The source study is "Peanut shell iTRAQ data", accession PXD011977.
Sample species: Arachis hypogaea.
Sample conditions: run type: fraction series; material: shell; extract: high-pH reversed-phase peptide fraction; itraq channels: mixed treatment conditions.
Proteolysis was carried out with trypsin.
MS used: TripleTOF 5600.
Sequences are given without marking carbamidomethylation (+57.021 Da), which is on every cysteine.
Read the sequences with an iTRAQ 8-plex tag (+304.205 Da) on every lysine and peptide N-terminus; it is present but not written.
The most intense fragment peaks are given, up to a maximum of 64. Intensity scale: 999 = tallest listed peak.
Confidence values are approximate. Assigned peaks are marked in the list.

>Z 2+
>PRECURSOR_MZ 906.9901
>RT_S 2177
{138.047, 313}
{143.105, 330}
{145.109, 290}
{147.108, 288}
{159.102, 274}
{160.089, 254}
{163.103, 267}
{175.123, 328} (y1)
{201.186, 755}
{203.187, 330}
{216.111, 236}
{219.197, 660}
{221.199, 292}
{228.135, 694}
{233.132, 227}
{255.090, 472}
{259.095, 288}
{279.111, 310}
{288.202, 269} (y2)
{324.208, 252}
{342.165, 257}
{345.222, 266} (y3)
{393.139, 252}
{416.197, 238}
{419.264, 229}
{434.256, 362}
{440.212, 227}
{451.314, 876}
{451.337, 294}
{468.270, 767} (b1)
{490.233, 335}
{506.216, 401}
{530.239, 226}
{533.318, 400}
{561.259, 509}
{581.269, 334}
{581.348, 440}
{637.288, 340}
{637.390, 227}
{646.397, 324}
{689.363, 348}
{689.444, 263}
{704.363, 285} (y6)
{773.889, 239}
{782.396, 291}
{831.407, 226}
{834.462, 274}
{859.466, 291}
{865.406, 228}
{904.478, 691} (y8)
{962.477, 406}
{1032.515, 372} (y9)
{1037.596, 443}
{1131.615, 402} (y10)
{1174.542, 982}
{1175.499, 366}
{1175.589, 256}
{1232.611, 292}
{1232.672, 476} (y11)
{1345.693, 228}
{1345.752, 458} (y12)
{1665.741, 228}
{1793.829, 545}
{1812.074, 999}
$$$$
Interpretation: YITVQSLTEEGLR
Estimated probability: 0.99
Lower-ranked matches: none
Mods: only the fixed ones
Elemental formula: C73[13C]7H133N20[15N]O26
Theoretical neutral mass: 1811.9936 Da
Explained intensity: 18%
Residues whose order the peaks leave open: S6-L7, T8-E10